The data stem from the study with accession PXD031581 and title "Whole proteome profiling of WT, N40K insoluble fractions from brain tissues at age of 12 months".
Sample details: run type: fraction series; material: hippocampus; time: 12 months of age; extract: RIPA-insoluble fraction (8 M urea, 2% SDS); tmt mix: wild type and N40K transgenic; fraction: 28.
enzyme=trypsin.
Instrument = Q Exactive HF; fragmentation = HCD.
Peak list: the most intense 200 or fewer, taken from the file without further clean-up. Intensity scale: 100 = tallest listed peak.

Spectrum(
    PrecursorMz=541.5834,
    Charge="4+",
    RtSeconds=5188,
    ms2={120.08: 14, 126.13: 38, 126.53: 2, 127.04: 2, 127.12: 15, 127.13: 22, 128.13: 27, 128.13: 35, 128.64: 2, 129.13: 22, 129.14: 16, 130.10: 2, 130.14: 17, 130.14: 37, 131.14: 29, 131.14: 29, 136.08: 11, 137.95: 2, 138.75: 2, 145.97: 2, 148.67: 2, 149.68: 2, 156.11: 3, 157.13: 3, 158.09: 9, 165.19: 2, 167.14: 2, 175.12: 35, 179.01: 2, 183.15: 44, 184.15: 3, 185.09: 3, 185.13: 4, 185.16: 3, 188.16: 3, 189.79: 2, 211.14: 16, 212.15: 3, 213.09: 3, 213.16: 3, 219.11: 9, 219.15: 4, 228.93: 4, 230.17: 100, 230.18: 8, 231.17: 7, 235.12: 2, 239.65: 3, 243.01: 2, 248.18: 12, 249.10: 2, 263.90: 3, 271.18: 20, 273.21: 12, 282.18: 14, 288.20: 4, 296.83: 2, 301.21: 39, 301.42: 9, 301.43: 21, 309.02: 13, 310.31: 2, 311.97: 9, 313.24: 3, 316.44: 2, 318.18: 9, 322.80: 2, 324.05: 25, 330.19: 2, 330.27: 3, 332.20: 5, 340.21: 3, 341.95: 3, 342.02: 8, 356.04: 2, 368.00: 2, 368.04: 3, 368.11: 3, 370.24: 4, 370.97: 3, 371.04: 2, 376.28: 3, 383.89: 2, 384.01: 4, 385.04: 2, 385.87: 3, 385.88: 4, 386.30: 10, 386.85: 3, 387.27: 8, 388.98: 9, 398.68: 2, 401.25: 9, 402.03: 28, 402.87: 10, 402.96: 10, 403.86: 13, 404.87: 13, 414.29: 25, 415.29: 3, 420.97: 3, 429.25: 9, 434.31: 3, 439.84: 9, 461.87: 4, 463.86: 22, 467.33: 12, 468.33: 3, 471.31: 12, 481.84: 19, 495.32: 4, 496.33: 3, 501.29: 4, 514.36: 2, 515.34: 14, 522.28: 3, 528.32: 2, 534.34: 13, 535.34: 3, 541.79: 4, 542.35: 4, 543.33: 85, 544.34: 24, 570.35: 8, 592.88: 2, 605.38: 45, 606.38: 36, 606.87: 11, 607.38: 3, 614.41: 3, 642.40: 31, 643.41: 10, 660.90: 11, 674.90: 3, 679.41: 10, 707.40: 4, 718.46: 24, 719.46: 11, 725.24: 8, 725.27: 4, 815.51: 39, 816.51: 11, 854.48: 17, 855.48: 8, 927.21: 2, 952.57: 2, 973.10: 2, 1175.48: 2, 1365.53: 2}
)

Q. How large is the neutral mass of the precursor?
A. Neutral mass: 2162.304 Da; formula: (m/z − 1.00728) × 4.

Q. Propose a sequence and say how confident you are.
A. [TMT6plex]-ALEVPDK[TMT6plex]HPLAFVIR
Confidence in the match: 99%
Close rivals: none found

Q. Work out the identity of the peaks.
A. intact tag 230.17, b3 543.33, y5 605.38, int PL-CO 183.15, b1 301.21, y7 815.51, reporter ion 126.13, reporter ion 130.14, y5 M+1 606.38, y1 175.12, reporter ion 128.13, b4 642.40, reporter ion 131.14, reporter ion 131.14, reporter ion 128.13, b2 414.29, b3 M+1 544.34, y6 718.46, reporter ion 127.13, reporter ion 129.13, y2-NH3 271.18, reporter ion 130.14, b6 854.48, int PL 211.14, reporter ion 129.14, reporter ion 127.12, F immonium 120.08, int PLA 282.18, a3 515.34, y4 534.34, a1 273.21, int K[TMT6plex]H-CO 467.33, y6 M+1 719.46, y7 M+1 816.51, a2 386.30, b4 M+1 643.41, y1-NH3 158.09, int PLAF 429.25, int AFV 318.18, int AF 219.11, b6 M+1 855.48, y3 387.27, int PDK[TMT6plex] 570.35, intact tag M+1 231.17, int LAF 332.20, int PDK[TMT6plex]H 707.40, int K[TMT6plex]H 495.32, int LA 185.13, y3-NH3 370.24, y2 288.20, int VI-CO 185.16, a4 614.41, int K[TMT6plex]H-CO M+1 468.33, b8++ 674.90, int PD 213.09, y5 M+2 607.38, y4 M+1 535.34, int PL-CO M+1 184.15, int VI 213.16, int PD-CO 185.09, int LA-CO 157.13, int K[TMT6plex]H M+1 496.33, b2 M+1 415.29, int PL M+1 212.15, int HP 235.12, int PLAFV 528.32, y8 952.57